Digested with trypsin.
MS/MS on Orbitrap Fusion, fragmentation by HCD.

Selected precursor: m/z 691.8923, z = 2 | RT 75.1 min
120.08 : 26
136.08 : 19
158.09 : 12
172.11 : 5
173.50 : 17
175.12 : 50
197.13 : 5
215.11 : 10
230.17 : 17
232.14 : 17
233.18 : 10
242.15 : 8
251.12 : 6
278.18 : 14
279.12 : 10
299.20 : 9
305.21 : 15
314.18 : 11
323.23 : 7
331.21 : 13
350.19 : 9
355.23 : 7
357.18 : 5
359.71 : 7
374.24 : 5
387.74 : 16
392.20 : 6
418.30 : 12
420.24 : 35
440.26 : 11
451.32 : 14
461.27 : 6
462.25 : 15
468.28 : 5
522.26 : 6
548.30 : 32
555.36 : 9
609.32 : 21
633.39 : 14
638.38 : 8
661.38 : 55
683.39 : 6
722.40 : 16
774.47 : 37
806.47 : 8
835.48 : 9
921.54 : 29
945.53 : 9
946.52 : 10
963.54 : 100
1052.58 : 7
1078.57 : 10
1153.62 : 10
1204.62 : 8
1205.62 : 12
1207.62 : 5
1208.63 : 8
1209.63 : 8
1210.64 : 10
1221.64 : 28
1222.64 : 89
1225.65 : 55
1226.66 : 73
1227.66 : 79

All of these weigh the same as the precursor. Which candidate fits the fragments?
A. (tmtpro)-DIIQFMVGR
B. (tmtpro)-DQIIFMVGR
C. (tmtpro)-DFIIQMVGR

B, that is, (tmtpro)-DQIIFMVGR.

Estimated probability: 0.99
Peaks accounted for: y1 = 175.12 | y2 = 232.14 | y3 = 331.21 | y4 = 462.25 | y5 = 609.32 | y6 = 722.40 | y7 = 835.48 | y8 = 963.54 | b1 = 420.24 | b2 = 548.30 | b3 = 661.38 | b4 = 774.47 | b5 = 921.54 | b6 = 1052.58 | y1-NH3 = 158.09 | y2-NH3 = 215.11 | y3-NH3 = 314.18 | y8-NH3 = 946.52 | a3 = 633.39 | internal-QI = 242.15 | internal-FM-CO = 251.12 | internal-FM = 279.12 | internal-QII = 355.23 | internal-IIF = 374.24 | internal-IFM = 392.20 | imm F = 120.08 | intact tag = 305.21